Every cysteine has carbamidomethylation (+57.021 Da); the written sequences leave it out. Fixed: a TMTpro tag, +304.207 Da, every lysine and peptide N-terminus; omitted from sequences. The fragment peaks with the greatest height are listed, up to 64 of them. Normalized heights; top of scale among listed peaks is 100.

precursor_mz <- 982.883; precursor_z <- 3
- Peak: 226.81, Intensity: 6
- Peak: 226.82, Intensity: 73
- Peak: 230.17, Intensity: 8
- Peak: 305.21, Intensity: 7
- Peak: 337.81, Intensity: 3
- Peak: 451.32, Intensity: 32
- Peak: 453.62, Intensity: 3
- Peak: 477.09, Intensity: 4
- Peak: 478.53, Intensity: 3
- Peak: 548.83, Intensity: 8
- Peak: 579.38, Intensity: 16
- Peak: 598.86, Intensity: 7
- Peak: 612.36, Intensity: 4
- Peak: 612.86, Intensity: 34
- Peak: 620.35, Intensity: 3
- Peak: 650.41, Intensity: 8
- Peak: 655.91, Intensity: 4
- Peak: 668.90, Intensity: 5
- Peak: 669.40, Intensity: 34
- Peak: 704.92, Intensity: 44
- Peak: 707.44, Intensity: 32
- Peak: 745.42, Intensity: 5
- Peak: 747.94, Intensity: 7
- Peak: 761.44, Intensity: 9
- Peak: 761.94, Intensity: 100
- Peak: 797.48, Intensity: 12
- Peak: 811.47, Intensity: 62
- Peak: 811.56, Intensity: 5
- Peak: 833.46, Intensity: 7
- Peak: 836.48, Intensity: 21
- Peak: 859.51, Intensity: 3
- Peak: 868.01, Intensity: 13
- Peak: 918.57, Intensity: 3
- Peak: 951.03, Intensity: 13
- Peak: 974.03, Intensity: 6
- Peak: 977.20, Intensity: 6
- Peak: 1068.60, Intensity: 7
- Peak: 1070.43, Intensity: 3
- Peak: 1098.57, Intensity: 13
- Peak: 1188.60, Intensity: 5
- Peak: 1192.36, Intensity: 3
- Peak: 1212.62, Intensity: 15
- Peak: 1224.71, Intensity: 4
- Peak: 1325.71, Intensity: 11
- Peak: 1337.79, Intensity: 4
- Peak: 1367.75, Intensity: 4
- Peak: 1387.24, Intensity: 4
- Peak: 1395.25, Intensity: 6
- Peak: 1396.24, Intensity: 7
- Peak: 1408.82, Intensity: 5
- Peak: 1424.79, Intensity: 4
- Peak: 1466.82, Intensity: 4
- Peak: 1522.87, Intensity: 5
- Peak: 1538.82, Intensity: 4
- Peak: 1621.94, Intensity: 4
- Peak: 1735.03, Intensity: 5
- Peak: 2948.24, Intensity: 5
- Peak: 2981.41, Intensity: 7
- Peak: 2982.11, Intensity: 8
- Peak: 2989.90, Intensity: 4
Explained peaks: 451.32 is y1 | 579.38 is y2 | 650.41 is y3 | 707.44 is y4 | 836.48 is y5 | 1098.57 is y7 | 1212.62 is y8 | 1325.71 is y9 | 1538.82 is y11 | 548.83 is b4^2 | 1224.71 is b5 | 612.86 is b5^2 | 1337.79 is b6 | 669.40 is b6^2 | 1408.82 is b7 | 704.92 is b7^2 | 1522.87 is b8 | 761.94 is b8^2 | 1621.94 is b9 | 811.47 is b9^2 | 1735.03 is b10 | 868.01 is b10^2 | 974.03 is b12-17^2 | 977.20 is precursor-17^3 | 305.21 is cleaved tag
Best hit: KTEEQLANVLNDFEGAQK
Conf.: 99%
Formula: C111[13C]21H215N27[15N]6O41; Species: Bdellovibrio bacteriovorus; Observed mass: 2945.627 Da; Stretches of unproven order: K1-E4, D12-F13

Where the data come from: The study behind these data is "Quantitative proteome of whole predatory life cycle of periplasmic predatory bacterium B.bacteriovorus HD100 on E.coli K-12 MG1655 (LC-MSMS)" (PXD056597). The material is from Bdellovibrio bacteriovorus HD100. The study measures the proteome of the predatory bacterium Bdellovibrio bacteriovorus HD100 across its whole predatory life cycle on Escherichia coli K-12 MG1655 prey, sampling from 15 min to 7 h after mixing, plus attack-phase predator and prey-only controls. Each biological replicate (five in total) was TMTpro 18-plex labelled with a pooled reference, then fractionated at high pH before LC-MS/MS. Digestion of the proteins employed trypsin. Mass spectrometer: Orbitrap Fusion Lumos.